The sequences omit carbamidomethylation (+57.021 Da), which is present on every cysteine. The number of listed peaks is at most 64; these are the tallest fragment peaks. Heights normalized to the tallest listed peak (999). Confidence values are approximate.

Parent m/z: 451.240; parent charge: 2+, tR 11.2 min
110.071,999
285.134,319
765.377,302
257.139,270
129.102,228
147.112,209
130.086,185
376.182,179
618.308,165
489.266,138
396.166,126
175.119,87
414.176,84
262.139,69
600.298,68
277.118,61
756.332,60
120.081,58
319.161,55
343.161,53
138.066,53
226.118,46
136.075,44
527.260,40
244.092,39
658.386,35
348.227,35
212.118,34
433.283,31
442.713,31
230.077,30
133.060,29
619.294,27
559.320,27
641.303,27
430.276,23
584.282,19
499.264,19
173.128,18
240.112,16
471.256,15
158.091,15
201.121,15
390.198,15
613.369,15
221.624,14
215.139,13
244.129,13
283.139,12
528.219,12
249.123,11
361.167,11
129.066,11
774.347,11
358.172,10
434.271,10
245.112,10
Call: DQVEAAIR (0.55)
Assigned peaks:
110.071,999 [unassigned]
285.134,319 [unassigned]
765.377,302 [unassigned]
257.139,270 [unassigned]
129.102,228 [unassigned]
147.112,209 [unassigned]
130.086,185 [unassigned]
376.182,179 [unassigned]
618.308,165 [unassigned]
489.266,138 [unassigned]
396.166,126 [unassigned]
175.119,87 [y1]
414.176,84 [unassigned]
262.139,69 [unassigned]
600.298,68 [unassigned]
277.118,61 [unassigned]
756.332,60 [unassigned]
120.081,58 [unassigned]
319.161,55 [unassigned]
343.161,53 [b3]
138.066,53 [unassigned]
226.118,46 [unassigned]
136.075,44 [unassigned]
527.260,40 [unassigned]
244.092,39 [b2]
658.386,35 [y6]
348.227,35 [unassigned]
212.118,34 [unassigned]
433.283,31 [unassigned]
442.713,31 [unassigned]
230.077,30 [unassigned]
133.060,29 [unassigned]
619.294,27 [unassigned]
559.320,27 [y5]
641.303,27 [unassigned]
430.276,23 [y4]
584.282,19 [unassigned]
499.264,19 [unassigned]
173.128,18 [unassigned]
240.112,16 [unassigned]
471.256,15 [unassigned]
158.091,15 [y1-NH3]
201.121,15 [unassigned]
390.198,15 [unassigned]
613.369,15 [unassigned]
221.624,14 [unassigned]
215.139,13 [unassigned]
244.129,13 [unassigned]
283.139,12 [unassigned]
528.219,12 [unassigned]
249.123,11 [unassigned]
361.167,11 [unassigned]
129.066,11 [unassigned]
774.347,11 [unassigned]
358.172,10 [unassigned]
434.271,10 [unassigned]
245.112,10 [unassigned]

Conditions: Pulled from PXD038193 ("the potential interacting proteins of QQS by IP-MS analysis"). Biological source: Arabidopsis thaliana. Sample conditions: material: anthers; time: flower stage 12-15; genotype: QQS overexpression (35S:QQS-GFP); extract: anti-GFP immunoprecipitation. Digestion of the proteins employed trypsin. Instrument: LTQ (fragmentation by HCD).